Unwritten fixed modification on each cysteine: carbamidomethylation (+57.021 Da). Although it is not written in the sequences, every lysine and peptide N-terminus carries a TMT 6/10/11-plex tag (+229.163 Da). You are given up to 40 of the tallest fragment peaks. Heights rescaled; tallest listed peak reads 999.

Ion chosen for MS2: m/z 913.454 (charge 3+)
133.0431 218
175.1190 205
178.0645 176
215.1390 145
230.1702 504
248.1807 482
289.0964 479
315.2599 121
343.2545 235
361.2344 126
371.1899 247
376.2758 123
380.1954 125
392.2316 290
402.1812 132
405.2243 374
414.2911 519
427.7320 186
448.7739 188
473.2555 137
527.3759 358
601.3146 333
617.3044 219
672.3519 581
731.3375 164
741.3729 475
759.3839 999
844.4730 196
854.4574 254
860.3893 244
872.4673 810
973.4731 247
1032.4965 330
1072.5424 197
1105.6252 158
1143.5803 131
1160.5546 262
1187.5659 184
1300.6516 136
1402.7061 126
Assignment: ENQASICQLTLDVLENPDFM(+15.99)R
ID confidence: very likely, 90%
Modifications: oxidation on M20
Bonds covered: 8 of 20
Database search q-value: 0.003
Protein's organism: Homo sapiens
Measured neutral mass: 2737.340 Da
Labelled peaks:
mz,ion
133.0431,immonium C(cam)
175.1190,y1
230.1702,tag ion
402.1812,ICQ internal
405.2243,y3-64
473.2555,b2
601.3146,b3
617.3044,y5-64
672.3519,b4
741.3729,b5-18
759.3839,b5
844.4730,a6
854.4574,b6-18
860.3893,y7-64
872.4673,b6
973.4731,y8-64
1032.4965,b7
1072.5424,y9-64
1160.5546,b8
1187.5659,y10-64
1300.6516,y11-64

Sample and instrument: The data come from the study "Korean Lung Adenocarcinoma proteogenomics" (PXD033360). The sample derives from Homo sapiens. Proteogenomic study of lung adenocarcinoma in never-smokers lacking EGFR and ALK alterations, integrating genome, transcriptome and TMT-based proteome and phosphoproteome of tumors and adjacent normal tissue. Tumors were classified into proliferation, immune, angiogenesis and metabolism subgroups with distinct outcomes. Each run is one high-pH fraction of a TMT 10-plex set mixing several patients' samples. Conditions of this sample: material: lung tissue; clinical group: never-smoker lung adenocarcinoma without EGFR or ALK alteration; extract: tryptic peptides, high-pH reversed-phase fraction, global proteome; fraction: 7. Protein digestion was performed with trypsin. Instrument: Q Exactive, HCD.